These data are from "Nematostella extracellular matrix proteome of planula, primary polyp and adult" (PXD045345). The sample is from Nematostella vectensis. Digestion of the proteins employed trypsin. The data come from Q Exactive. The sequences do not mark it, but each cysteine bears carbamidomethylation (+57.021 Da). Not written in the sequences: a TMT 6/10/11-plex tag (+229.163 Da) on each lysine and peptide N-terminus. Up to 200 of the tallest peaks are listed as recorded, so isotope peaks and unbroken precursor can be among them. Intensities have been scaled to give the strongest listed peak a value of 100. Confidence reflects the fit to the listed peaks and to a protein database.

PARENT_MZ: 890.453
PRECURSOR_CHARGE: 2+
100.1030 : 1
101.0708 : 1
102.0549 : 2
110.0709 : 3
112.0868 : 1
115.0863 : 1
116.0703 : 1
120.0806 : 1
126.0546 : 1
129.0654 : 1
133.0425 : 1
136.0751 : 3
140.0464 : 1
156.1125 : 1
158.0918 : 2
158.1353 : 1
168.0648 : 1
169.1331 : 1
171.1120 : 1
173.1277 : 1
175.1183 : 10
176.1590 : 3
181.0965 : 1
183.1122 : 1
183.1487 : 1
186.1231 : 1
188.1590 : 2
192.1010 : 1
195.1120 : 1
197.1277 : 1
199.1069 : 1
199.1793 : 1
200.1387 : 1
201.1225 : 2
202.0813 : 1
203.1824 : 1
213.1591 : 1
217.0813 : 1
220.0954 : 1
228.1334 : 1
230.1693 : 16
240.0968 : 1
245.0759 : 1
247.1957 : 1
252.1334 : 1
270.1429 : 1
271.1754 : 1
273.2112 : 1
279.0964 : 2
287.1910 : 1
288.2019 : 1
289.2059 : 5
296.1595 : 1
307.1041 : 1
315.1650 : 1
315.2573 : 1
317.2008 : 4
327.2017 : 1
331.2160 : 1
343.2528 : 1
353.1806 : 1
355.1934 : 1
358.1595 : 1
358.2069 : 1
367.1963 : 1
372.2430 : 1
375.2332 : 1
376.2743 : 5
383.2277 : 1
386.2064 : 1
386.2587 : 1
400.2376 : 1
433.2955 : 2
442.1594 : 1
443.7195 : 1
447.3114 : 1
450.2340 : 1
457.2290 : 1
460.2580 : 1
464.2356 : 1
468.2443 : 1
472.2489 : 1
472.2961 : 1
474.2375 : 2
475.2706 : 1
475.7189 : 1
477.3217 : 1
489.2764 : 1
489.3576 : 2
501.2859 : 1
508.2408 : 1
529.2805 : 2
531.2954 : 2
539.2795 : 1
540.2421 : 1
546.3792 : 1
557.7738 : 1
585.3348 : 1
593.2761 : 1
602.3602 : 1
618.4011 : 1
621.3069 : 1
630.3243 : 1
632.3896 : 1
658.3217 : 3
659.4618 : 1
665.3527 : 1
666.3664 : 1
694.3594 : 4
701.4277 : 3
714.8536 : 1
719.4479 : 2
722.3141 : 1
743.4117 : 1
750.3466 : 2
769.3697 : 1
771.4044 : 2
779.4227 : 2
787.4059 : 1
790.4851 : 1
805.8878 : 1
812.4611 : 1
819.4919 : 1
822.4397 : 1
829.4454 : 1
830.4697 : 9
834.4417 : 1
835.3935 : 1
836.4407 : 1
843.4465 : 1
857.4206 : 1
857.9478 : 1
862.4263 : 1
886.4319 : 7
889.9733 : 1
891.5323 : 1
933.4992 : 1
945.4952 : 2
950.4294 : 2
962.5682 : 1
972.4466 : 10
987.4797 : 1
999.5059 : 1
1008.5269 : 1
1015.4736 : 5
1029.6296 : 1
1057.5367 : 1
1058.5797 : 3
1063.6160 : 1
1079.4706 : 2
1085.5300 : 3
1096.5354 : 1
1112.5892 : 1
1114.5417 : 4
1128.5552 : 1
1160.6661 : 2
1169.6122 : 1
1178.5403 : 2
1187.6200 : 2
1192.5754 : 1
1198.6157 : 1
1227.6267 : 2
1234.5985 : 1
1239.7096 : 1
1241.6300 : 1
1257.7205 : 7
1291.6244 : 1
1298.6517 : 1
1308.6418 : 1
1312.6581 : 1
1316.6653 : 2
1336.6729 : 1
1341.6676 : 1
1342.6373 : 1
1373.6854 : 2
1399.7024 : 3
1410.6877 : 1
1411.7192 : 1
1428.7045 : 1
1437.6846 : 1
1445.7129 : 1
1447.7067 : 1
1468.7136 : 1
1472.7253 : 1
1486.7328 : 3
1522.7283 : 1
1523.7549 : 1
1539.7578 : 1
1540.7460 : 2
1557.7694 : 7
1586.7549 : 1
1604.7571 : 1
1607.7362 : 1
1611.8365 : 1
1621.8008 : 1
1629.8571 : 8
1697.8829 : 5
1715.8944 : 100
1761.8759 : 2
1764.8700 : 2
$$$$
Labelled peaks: 102.05 imm E, 112.09 imm R-NH3, 158.09 y1-NH3, 175.12 y1, 230.17 cleaved tag, 271.18 y2-NH3, 288.20 y2, 289.21 a1, 317.20 b1, 358.21 y3-NH3, 375.23 y3, 400.24 b2-CH4SO, 464.24 b2, 472.25 y4-NH3, 489.28 y4, 529.28 b3-CH4SO, 585.33 y5-NH3, 593.28 b3, 602.36 y5, 658.32 b4-CH4SO, 701.43 y6, 722.31 b4, 771.40 b5-CH4SO, 812.46 y7-H2O, 830.47 y7, 886.43 b6-CH4SO, 945.50 y8, 950.43 b6, 1015.47 b7-CH4SO, 1058.58 y9, 1079.47 b7, 1114.54 b8-CH4SO, 1169.61 y10-H2O, 1178.54 b8, 1187.62 y10, 1227.63 b9-CH4SO, 1291.62 b9, 1298.65 y11-H2O, 1316.67 y11, 1341.67 b10-CH4SO, 1399.70 y12-CH4SO, 1428.70 b11-CH4SO
Proposed sequence: SM[Oxidation]EELDEVINSLR (confidence 0.99)
Modifications: oxidation on M2
Molecular formula: C71[13C]4H127N18[15N]O28S
Intensity explained: 29%
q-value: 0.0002
Protein's organism: Nematostella vectensis
Neutral mass: 1778.891 Da